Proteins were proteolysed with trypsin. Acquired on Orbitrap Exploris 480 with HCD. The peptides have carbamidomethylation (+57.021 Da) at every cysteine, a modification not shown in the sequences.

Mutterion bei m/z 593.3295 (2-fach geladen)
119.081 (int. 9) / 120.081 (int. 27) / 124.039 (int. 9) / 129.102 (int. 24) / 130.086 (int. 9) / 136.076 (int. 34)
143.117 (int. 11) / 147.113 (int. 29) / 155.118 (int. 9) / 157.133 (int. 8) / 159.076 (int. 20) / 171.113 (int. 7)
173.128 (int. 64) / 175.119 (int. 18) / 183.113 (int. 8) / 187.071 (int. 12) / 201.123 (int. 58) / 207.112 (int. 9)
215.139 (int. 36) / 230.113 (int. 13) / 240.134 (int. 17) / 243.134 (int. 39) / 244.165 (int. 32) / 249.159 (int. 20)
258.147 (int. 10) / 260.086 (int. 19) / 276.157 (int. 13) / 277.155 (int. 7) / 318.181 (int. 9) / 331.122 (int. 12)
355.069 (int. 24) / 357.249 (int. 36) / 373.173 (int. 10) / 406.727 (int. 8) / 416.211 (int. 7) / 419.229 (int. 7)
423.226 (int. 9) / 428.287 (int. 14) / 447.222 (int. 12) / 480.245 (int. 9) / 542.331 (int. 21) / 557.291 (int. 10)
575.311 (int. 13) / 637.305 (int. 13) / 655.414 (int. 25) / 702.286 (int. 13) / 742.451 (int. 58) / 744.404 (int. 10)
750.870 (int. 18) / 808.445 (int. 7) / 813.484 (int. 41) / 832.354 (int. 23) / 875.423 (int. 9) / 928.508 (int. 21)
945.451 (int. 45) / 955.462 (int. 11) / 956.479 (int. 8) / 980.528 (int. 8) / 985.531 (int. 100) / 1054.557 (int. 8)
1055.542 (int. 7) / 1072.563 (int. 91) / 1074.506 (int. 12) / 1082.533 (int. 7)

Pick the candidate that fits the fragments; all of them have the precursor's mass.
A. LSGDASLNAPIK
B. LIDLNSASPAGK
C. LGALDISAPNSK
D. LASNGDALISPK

Candidate A, LSGDASLNAPIK. How many b and y ions does each candidate match? 13 for A, 3 for B, 4 for C and 3 for D.

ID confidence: 0.99
Assigned peaks:
129.102,y1-18
130.086,y1-17
147.113,y1
159.076,internal AS
173.128,a2
183.113,b2-18
187.071,internal DA
201.123,b2
240.134,b3-18
258.147,b3
260.086,internal SGD
331.122,internal SGDA
357.249,y3
373.173,b4
428.287,y4
542.331,y5
655.414,y6
742.451,y7
813.484,y8
928.508,y9
985.531,y10
1054.557,y11-18
1055.542,y11-17
1072.563,y11